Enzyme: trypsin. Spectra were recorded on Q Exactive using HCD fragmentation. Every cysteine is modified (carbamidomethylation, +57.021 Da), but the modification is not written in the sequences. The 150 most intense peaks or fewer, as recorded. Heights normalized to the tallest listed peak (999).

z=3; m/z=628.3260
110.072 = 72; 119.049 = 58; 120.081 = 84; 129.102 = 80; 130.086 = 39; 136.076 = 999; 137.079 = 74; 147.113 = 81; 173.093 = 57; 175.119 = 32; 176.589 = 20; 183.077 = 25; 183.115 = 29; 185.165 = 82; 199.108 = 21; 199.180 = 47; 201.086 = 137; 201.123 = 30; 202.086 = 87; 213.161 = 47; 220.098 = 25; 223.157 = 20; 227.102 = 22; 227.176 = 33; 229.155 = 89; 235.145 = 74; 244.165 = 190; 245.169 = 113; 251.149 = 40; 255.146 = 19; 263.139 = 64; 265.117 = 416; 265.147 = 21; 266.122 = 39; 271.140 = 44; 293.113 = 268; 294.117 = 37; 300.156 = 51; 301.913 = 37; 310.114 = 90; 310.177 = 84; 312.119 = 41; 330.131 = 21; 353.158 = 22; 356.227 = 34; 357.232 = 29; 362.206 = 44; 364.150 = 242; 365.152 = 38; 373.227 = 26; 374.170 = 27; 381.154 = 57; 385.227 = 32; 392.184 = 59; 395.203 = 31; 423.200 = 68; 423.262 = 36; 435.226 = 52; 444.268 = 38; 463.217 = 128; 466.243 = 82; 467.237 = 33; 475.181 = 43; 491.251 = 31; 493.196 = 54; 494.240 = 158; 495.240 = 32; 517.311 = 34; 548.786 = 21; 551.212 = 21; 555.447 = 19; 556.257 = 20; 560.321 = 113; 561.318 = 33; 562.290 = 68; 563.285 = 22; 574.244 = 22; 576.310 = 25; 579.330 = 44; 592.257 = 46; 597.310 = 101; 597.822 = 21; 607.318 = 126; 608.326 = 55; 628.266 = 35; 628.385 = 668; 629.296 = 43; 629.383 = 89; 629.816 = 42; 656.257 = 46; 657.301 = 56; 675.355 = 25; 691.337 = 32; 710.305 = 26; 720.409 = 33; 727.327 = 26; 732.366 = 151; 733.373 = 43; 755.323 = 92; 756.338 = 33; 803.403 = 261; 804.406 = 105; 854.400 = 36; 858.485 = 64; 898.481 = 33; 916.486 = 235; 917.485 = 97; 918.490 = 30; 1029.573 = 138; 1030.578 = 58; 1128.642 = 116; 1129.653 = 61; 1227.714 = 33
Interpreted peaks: y1 at 147.113 | y2 at 310.177 | y3 at 423.262 | y4 at 560.321 | y5 at 675.355 | y6 at 732.366 | y7 at 803.403 | y8 at 916.486 | y9 at 1029.573 | y10 at 1128.642 | y11 at 1227.714 | b2 at 293.113 | b3 at 364.150 | b4 at 493.196 | b5 at 656.257 | b6 at 755.323 | b7 at 854.400 | y1-H2O at 129.102 | y1-NH3 at 130.086 | y8-H2O at 898.481 | b4-H2O at 475.181 | a2 at 265.117 | a5 at 628.266 | a6 at 727.327 | internal EA-CO at 173.093 | internal EA-H2O at 183.077 | internal VI-CO at 185.165 | internal IL-CO at 199.180 | internal EA at 201.086 | internal VI at 213.161 | internal HI-CO at 223.157 | internal IL at 227.176 | internal YV-CO at 235.145 | internal HI at 251.149 | internal YV at 263.139 | internal GDH at 310.114 | internal EAE-H2O at 312.119 | internal EAE at 330.131 | internal YVV at 362.206 | internal EYV-H2O at 374.170 | internal AGDH at 381.154 | internal EYV at 392.184 | internal GDHI at 423.200 | internal AEYV at 463.217 | internal EYVV at 491.251 | H immonium at 110.072 | Y immonium at 136.076 | Y immonium iso1 at 137.079 | a2 iso1 at 266.122 | b2 iso1 at 294.117 | b3 iso1 at 365.152 | y6 iso1 at 733.373 | y7 iso1 at 804.406 | y8 iso1 at 917.485 | y8 iso2 at 918.490 | y9 iso1 at 1030.578 | y10 iso1 at 1129.653
Best hit: YEAEYVVILAGDHIYK (very strong)
Modified residues: none
Molecular formula: C89H131N19O26
Theoretical neutral mass: 1881.9513 Da
Precursor mass error: +2.6 ppm
Share of listed intensity explained: 63%
Precursor neutral mass: 1881.956 Da
Order taken from the database: Y1-E2